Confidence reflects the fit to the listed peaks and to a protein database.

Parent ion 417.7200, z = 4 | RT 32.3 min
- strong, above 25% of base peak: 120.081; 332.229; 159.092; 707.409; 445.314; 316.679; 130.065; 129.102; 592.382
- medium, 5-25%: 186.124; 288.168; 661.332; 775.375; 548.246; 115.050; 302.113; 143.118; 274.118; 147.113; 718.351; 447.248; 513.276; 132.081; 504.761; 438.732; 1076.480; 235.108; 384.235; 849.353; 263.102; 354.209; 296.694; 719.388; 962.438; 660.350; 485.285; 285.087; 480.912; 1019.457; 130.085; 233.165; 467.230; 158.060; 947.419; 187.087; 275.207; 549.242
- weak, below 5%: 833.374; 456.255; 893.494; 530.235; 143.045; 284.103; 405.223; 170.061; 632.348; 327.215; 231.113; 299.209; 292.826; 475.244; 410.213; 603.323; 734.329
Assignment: GGIREFDWDFIGKK
Confidence in the match: 0.99
Chemical formula: C78H114N20O21; Calculated monoisotopic mass: 1666.8467 Da; Precursor error: +2.5 ppm; Backbone bonds with an ion: 12 of 13; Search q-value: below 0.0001; Protein match: ROK family protein (Amuc_0590, B2UPF0); Position in protein: 106-119
Fragment annotation: b2 at 115.05, F immonium at 120.08, y1-H2O at 129.10, y1-NH3 at 130.09, y1 at 147.11, W immonium at 159.09, int GK at 186.12, int FD-CO at 235.11, int FD at 263.10, int DW-CO at 274.12, y2 at 275.21, y5^2 at 296.69, int IGK at 299.21, int DW at 302.11, int GIR at 327.22, y3 at 332.23, y6^2 at 354.21, b4 at 384.24, y7-NH3^2 at 438.73, y4 at 445.31, y7^2 at 447.25, int GIRE at 456.26, y11^3 at 480.91, a5 at 485.29, y8^2 at 504.76, b5 at 513.28, b9-NH3^2 at 530.24, int REFD at 548.25, y5 at 592.38, a6 at 632.35, b6 at 660.35, y6 at 707.41, b7 at 775.38, y7 at 893.49, b9 at 1076.48

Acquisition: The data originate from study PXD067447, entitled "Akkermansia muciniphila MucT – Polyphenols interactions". Sample source (organism): Akkermansia muciniphila ATCC BAA-835. Conditions of this sample: strain: MucT (ATCC BAA-835); material: cells; medium: basal medium; treatment: vehicle control; time: 21 h. The digest was prepared with trypsin. Run on Orbitrap Exploris 480, fragmented with HCD.